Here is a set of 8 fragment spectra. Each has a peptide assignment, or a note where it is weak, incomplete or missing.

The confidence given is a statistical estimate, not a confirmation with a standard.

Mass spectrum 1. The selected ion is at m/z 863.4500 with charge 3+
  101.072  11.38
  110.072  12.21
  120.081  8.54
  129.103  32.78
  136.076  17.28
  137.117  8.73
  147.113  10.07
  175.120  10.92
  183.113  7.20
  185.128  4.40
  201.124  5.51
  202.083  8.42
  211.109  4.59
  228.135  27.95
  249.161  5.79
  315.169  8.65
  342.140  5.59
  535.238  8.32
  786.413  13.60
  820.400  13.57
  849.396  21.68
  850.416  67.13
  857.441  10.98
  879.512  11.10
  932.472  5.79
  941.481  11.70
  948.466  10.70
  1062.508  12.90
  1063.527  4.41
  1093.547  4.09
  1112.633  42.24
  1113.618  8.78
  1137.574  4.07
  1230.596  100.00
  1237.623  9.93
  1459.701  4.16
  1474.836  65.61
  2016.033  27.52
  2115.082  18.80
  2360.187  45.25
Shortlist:
  INSSAVTVDKLTQPANVTNVSEGDK as its M+1 isotope [99%]
Explained intensity: 54%
Fragment assignments:
y1 147.113
y5 535.238
y8 849.396
y9 948.466
y10 1062.508
y12 1230.596
y14 1459.701
y19 2016.033
y20 2115.082
y23 2360.187
y24^2+ 1237.623
b2 228.135
b3 315.169
y1-18 129.103
b2-17 211.109
parent-17^3+ 857.441
int(VT-18) 183.113
int(VT) 201.124
int(NS) 202.083
Q immonium 101.072

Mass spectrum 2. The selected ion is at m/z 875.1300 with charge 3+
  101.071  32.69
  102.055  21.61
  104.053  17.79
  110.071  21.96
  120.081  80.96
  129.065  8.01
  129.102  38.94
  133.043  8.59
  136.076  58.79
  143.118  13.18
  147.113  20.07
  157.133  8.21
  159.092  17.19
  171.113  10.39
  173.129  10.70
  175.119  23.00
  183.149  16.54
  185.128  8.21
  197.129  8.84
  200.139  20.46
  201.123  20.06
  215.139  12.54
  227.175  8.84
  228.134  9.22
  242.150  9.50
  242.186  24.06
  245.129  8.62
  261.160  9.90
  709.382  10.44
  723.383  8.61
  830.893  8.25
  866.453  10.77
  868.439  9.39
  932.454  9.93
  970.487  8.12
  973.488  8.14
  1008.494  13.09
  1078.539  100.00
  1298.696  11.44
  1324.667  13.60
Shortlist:
  HKDVGSLMFGILFVPDFAASTLEK as its M+1 isotope [90%]
Explained intensity: 47%
Fragment assignments:
y1 147.113
y8 866.453
y10 1078.539
y12 1324.667
b8 868.439
b12 1298.696
b13^2+ 723.383
y1-18 129.102
E immonium 102.055
M immonium 104.053
H immonium 110.071
F immonium 120.081

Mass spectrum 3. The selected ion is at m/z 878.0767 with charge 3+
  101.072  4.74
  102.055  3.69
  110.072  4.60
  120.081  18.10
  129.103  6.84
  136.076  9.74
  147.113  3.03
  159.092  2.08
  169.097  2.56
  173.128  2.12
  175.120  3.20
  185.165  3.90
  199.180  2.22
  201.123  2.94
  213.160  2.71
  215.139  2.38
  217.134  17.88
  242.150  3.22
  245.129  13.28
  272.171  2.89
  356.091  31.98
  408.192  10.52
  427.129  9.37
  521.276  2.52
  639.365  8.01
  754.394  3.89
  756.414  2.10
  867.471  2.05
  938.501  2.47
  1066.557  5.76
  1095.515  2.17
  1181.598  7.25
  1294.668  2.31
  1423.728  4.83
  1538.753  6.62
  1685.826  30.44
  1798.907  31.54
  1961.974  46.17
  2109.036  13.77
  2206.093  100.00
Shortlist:
  C[+39.9949]DPAPFYLFDEIDQALDAQHRK [70%]
  another sequence or form [30%]
Fragment assignments:
y1 147.113
y5 639.365
y6 754.394
y7 867.471
y8 938.501
y10 1181.598
y11 1294.668
y12 1423.728
y13 1538.753
y14 1685.826
y15 1798.907
y16 1961.974
y17 2109.036
y18 2206.093
b3 356.091
b4 427.129
y1-18 129.103
int(PA) 169.097
int(PF-28) 217.134
int(PF) 245.129
int(PFY) 408.192
int(PFYL) 521.276
Q immonium 101.072
E immonium 102.055
H immonium 110.072
F immonium 120.081
Y immonium 136.076

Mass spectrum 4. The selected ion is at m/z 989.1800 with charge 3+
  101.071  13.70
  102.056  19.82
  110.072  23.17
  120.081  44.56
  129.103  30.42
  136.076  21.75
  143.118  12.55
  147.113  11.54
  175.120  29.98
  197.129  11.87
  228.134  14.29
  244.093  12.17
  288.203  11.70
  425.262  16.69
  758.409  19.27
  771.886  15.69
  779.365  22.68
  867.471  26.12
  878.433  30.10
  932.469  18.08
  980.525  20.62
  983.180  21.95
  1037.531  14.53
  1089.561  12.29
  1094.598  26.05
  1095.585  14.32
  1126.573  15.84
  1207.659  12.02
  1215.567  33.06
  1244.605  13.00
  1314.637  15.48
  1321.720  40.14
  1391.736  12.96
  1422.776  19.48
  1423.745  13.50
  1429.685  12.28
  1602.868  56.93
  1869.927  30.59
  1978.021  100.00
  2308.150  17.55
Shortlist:
  KGYGSIFFEGEVNLTNLNLDDIVHIR as its M+2 isotope [70%]
  KGYGSIFFEGEVN[+0.9840]LTNLNLDDIVHIR as its M+1 isotope [15%]
Deamidation and a 13C precursor both add about 1 Da.
Fragment assignments, assuming the first:
y1 175.120
y2 288.203
y3 425.262
y7 867.471
y9 1094.598
y11 1321.720
y12 1422.776
b11 1215.567
b12 1314.637
b17 1869.927
E immonium 102.056
H immonium 110.072
F immonium 120.081
Y immonium 136.076

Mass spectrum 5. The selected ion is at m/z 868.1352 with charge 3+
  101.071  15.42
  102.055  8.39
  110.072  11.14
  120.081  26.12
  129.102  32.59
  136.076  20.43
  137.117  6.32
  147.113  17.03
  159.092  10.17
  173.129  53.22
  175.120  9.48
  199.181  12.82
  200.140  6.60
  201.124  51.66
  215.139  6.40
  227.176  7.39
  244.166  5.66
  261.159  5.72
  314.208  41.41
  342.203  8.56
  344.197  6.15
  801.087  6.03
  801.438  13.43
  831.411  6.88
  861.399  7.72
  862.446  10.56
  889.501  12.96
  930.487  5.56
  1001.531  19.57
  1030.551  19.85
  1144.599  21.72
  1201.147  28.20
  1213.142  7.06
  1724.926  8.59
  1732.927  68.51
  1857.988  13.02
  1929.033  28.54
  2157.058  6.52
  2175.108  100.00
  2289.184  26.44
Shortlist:
  SILLDMATRPSGQTLQGVEDKITK as its M+1 isotope [90%]
Explained intensity: 64%
Fragment assignments:
y1 147.113
y8 889.501
y17 1857.988
y18 1929.033
y19^2+ 1030.551
y20 2175.108
y21^2+ 1144.599
y22^2+ 1201.147
b2 201.124
b3 314.208
b9 1001.531
y1-18 129.102
a2 173.129
int(IL-28) 199.181
int(TL) 215.139
int(IL) 227.176
int(LLD) 342.203
Q immonium 101.071
E immonium 102.055

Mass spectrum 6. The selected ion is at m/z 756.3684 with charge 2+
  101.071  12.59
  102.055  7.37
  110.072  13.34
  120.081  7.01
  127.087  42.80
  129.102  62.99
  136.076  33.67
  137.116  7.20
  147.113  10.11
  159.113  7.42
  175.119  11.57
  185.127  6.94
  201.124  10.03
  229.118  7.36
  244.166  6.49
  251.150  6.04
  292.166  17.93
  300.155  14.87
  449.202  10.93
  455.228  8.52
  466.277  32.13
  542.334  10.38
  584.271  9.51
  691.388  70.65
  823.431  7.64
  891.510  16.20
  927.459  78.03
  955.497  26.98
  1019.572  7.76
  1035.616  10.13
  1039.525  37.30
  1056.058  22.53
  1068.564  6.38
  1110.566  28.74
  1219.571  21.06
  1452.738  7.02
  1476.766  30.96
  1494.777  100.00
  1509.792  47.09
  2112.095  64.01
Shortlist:
  YKYEPPSPELC[+57.0215]K as its M+1 isotope [65%]
  another sequence or form [35%]
Fragment assignments:
y1 147.113
y8 927.459
y10 1219.571
b2 292.166
b3 455.228
b4 584.271
y1-18 129.102
E immonium 102.055
Y immonium 136.076

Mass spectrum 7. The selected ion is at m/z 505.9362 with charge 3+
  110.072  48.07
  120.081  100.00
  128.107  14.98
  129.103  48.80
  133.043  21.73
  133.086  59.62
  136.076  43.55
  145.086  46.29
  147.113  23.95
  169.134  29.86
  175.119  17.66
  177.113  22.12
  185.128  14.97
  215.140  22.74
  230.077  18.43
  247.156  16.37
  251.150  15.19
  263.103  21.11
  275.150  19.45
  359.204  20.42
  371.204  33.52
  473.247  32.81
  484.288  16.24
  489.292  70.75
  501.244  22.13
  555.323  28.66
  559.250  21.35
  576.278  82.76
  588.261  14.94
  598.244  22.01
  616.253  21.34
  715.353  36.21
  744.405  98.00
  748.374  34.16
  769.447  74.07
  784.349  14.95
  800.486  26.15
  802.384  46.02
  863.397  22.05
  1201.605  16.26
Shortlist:
  KFN[+0.9840]GQPVPFQQPK [55%]
  KFNGQ[+0.9840]PVPFQQPK [5%]
  another sequence or form [40%]
The doubt is over which residue is modified.
Fragment assignments, assuming the first:
y1 147.113
y6 744.405
b5 576.278
y1-18 129.103
b5-17 559.250
int(PFQQ) 501.244
F immonium 120.081

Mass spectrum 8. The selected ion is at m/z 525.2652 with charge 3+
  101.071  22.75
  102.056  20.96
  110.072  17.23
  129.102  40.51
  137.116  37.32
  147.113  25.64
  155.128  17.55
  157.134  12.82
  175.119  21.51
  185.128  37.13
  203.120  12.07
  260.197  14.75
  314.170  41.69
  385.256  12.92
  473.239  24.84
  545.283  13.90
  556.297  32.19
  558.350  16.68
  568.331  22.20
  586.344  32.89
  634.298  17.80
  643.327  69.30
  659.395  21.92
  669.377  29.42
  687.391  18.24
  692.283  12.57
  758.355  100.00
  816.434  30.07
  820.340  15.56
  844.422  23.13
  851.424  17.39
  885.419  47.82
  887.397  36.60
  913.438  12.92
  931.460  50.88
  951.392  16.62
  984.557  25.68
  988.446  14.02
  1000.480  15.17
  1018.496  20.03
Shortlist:
  R[+10.0083]K[+8.0142]PGETEDSIEER[+10.0083] [99%]
Precursor mass error: -0.0 ppm
Explained intensity: 57%
Fragment assignments:
y1 185.128
y2 314.170
y4 556.297
y5 643.327
y6 758.355
y7 887.397
y8 988.446
b5 586.344
b6 687.391
b7 816.434
b8 931.460
b9 1018.496
b5-18 568.331
b6-18 669.377
b9-18 1000.480
a5 558.350
a6 659.395
E immonium 102.056

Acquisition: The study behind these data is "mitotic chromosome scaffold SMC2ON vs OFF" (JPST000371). The sample was taken from Gallus gallus. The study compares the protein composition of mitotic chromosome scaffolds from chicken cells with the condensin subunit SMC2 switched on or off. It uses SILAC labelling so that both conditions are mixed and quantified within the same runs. Mitotic chromosome scaffolds isolated from SILAC-labelled cells with SMC2 on or off, mixed, digested and analysed by LC-MS/MS with HCD on an LTQ Orbitrap Velos. The digestion used trypsin. The experiment used LTQ Orbitrap Velos as its mass spectrometer.